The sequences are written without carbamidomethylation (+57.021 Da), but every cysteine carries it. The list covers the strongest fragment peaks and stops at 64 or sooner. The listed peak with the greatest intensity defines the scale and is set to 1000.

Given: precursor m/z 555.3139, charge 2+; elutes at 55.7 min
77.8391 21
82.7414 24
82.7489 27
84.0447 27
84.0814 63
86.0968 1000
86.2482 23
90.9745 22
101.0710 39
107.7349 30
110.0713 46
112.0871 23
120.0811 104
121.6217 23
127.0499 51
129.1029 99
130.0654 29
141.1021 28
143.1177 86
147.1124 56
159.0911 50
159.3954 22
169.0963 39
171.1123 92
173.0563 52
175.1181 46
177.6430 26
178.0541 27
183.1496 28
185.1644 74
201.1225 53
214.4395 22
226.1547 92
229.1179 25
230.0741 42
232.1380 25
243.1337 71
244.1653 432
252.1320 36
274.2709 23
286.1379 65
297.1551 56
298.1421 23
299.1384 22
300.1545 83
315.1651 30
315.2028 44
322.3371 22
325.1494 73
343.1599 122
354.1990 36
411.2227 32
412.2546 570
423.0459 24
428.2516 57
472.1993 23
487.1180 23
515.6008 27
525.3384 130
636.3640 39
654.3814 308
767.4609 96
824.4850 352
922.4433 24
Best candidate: GDLGIEIPAPK
Confidence: near certain
Calculated mass: 1108.6128 Da; Mass error: +0.4 ppm; Bond coverage: 9 of 10; Protein match: Pyruvate kinase (ASPBRDRAFT_29814, A0A1L9UMT3); Residues: 279-289; Organism: Aspergillus brasiliensis; Neutral mass: 1108.613 Da
Assignments: 84.0447 Imm-E-H2O, 84.0814 Imm-K-NH3, 86.0968 Imm-L/I, 129.1029 y1-H2O, 141.1021 internal PA-CO, 143.1177 internal LG-CO, 147.1124 y1, 169.0963 internal PA, 171.1123 internal LG, 173.0563 b2, 201.1225 internal DL-CO, 226.1547 y2-H2O, 229.1179 internal DL, 243.1337 internal IE, 244.1653 y2, 286.1379 b3, 300.1545 internal GIE, 315.1651 a4, 315.2028 y3, 325.1494 b4-H2O, 343.1599 b4, 411.2227 internal EIPA, 412.2546 y4, 525.3384 y5, 636.3640 y6-H2O, 654.3814 y6, 767.4609 y7, 824.4850 y8

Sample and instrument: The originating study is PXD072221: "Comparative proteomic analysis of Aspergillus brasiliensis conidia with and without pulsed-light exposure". Sample from Aspergillus brasiliensis CBS 101740. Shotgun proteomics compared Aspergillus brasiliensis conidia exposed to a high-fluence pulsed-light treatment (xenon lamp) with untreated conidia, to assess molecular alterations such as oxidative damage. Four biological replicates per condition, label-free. Sample conditions: strain: CBS 101740; material: conidia; treatment: untreated control; dose: 0 J/cm2. Cleavage enzyme: trypsin. Recorded on Q Exactive HF.